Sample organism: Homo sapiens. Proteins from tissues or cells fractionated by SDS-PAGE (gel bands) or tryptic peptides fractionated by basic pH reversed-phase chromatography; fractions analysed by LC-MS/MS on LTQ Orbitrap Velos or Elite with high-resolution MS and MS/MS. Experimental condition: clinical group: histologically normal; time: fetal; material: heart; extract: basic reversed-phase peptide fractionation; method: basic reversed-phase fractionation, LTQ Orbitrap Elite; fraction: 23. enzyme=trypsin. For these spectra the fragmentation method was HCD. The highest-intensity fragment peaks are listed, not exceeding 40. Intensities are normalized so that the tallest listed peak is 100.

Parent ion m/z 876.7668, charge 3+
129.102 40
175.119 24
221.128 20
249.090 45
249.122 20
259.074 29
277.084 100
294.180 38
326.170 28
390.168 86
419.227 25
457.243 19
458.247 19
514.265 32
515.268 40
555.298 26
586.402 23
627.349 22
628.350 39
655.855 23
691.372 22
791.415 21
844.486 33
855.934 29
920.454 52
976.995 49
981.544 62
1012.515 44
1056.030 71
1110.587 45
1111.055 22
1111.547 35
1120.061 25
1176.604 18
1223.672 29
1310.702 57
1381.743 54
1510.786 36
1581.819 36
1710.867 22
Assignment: M(ox)ELQSALEEAEASLEHEEGKILR
Estimated confidence: 0.99
Mods: oxidation on M1
Formula: C110H182N30O42S
Monoisotopic mass: 2627.2749 Da
Matched intensity: 77%
Backbone bonds with an ion: 17 of 22
From protein: Myosin-7 (MYH7, P12883)
Location: 1538-1560
Taxon: Homo sapiens
Labelled peaks: 175.119 (y1) | 586.402 (y5) | 844.486 (y7) | 981.544 (y8) | 1110.587 (y9) | 1223.672 (y10) | 1310.702 (y11) | 655.855 (y11²⁺) | 1381.743 (y12) | 691.372 (y12²⁺) | 1510.786 (y13) | 1581.819 (y14) | 791.415 (y14²⁺) | 1710.867 (y15) | 855.934 (y15²⁺) | 920.454 (y16²⁺) | 976.995 (y17²⁺) | 1012.515 (y18²⁺) | 1056.030 (y19²⁺) | 1120.061 (y20²⁺) | 1176.604 (y21²⁺) | 277.084 (b2) | 390.168 (b3) | 1111.055 (y20-H2O²⁺) | 1111.547 (y20-NH3²⁺) | 259.074 (b2-H2O) | 326.170 (b3-CH4SO) | 249.090 (a2)